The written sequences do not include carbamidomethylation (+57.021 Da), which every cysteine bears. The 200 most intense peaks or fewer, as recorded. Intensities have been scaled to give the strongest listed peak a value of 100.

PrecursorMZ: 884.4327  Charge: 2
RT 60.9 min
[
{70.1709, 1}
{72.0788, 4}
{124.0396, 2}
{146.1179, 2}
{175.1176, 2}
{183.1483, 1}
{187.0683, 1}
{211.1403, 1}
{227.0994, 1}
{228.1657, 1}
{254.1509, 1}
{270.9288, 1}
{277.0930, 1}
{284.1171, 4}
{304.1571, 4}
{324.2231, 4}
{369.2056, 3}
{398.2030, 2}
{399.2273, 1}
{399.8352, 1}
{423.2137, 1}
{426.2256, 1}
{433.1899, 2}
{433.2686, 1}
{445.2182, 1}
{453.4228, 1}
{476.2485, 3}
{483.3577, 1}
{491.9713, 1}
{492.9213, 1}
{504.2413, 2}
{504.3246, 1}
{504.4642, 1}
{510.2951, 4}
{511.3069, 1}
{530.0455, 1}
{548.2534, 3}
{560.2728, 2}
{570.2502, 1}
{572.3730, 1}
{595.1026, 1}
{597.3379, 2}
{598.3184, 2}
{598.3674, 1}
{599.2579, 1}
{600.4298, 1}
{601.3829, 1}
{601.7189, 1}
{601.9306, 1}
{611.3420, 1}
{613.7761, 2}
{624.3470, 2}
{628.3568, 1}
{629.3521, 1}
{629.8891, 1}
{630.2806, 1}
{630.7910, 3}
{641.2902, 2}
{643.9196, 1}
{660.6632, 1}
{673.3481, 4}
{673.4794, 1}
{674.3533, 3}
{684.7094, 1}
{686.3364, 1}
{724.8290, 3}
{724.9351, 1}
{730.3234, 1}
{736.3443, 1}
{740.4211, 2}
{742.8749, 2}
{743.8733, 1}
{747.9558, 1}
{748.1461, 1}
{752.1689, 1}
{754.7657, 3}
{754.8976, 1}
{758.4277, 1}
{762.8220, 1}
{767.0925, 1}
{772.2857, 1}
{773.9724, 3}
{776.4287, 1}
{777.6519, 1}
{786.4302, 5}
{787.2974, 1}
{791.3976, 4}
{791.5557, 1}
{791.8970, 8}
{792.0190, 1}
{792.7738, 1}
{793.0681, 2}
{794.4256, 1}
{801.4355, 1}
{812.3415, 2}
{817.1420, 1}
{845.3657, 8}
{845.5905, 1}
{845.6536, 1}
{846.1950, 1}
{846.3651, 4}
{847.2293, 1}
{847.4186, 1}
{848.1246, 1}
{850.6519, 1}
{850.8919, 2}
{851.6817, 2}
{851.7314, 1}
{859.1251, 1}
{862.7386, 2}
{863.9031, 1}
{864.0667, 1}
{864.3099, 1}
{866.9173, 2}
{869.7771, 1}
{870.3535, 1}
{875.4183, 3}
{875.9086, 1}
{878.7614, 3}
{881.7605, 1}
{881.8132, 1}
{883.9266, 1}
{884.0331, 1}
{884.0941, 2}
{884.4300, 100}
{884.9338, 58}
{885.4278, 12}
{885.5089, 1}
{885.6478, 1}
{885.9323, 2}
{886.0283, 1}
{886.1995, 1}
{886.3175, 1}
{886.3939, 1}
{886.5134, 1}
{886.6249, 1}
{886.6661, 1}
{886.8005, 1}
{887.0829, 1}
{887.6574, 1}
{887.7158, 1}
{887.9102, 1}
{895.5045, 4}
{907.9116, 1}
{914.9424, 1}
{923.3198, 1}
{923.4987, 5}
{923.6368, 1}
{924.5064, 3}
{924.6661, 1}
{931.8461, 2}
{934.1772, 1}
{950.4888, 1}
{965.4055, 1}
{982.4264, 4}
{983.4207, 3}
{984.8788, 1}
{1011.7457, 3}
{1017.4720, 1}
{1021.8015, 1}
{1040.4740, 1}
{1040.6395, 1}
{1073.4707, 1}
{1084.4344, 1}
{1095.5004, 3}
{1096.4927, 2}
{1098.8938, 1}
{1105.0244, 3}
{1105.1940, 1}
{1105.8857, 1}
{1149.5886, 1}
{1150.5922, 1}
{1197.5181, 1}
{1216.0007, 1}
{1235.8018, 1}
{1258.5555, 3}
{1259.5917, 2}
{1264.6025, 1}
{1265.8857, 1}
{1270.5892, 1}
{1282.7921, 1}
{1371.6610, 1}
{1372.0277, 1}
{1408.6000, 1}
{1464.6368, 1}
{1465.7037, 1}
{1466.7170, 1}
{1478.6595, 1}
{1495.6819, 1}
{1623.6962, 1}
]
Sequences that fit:
  GEPLLYLHPEDAEER | near certain, 99%
Chemical formula: C78H118N20O27
Precursor error: +1.9 ppm
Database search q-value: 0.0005
Source protein: Respiratory nitrate reductase subunit alpha (narG, I3R9M9)
Measured neutral mass: 1766.851 Da
Order not fixed by the main ion series: G1-E2, P9-E10, A12-E13
Peak annotations:
  175.1176 y1
  304.1571 y2
  504.2413 y4
  845.3657 y7
  982.4264 y8
  1095.5004 y9
  548.2534 y9++
  1258.5555 y10
  1371.6610 y11
  686.3364 y11++
  742.8749 y12++
  791.3976 y13++
  187.0683 b2
  510.2951 b5
  673.3481 b6
  786.4302 b7
  923.4987 b8
  1149.5886 b10
  1264.6025 b11
  965.4055 y8-NH3
  847.4186 y14-NH3++
  895.5045 a8
  875.4183 precursor-H2O++
  875.9086 precursor-NH3++
  884.4300 precursor++
  674.3533 b6 13C
  884.9338 precursor++ 13C
  885.4278 precursor++ 13C2
  885.9323 precursor++ 13C3
  924.5064 b8 13C
  1150.5922 b10 13C

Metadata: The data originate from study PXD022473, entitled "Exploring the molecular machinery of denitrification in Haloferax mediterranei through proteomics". The biological source of the sample is Haloferax mediterranei ATCC 33500. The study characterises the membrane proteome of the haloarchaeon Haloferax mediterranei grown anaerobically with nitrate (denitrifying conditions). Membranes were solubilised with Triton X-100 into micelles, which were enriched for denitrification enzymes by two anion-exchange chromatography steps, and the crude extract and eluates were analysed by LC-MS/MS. Proteins were proteolysed with trypsin. Fragmentation method: CID.